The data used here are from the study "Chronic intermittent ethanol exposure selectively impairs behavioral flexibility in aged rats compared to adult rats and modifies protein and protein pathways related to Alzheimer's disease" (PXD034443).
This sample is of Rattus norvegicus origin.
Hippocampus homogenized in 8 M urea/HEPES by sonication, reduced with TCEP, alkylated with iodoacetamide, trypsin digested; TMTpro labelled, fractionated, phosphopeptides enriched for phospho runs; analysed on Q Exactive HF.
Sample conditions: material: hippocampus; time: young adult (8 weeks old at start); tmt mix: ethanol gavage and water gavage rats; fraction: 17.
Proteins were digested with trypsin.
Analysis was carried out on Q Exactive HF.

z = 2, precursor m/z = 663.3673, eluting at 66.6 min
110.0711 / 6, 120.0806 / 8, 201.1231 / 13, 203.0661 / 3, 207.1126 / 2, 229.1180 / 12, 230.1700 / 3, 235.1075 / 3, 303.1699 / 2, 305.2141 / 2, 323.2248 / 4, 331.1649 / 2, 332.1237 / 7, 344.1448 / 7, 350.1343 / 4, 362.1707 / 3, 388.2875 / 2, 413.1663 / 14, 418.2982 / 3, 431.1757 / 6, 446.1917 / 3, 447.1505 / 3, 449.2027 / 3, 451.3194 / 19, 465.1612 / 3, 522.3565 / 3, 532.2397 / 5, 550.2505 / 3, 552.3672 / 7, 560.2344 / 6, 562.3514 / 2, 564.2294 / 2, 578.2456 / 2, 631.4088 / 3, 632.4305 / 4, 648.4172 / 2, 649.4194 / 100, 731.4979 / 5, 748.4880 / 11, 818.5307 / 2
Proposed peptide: DIDSFVPTK(tmtpro)
Match probability: 0.99
Modifications: a TMTpro tag on K9
Formula: C54[13C]7H97N11[15N]2O19
Precursor mass error: +0.1 ppm
Bond coverage: 7 of 8
Taxon: Rattus norvegicus
Precursor neutral mass: 1324.720 Da
Residues whose order the peaks leave open: D1-I2
Fragment ions: F immonium (120.0806), a2 (201.1231), int(DS) (203.0661), int(SF-CO) (207.1126), b2 (229.1180), int(SF) (235.1075), cleaved tag (305.2141), int(DSF-H2O) (332.1237), b3 (344.1448), int(DSF) (350.1343), b4-H2O (413.1663), b4 (431.1757), int(DSFV) (449.2027), y1 (451.3194), a5 (550.2505), y2 (552.3672), b5-H2O (560.2344), b5 (578.2456), y3-H2O (631.4088), y3 (649.4194), y4 (748.4880)